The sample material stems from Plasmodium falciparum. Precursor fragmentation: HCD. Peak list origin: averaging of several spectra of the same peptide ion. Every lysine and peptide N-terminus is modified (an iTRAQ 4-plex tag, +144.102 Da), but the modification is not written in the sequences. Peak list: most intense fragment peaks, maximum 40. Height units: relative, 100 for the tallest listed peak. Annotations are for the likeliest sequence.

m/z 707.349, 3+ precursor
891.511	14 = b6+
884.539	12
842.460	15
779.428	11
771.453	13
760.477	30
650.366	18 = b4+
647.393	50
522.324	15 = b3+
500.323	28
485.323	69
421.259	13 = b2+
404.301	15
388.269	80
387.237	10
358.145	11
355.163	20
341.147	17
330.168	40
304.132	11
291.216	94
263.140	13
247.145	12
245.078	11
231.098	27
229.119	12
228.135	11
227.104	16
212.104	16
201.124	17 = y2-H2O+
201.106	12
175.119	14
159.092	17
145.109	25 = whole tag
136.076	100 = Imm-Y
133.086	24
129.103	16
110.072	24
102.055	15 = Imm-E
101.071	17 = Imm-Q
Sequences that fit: {"YITQQLYDEAQGVM[Oxidation]TTV": 0.90}
Calculated mass: 2119.0265 Da
Share of listed intensity explained: 24%
Backbone bonds with an ion: 4 of 16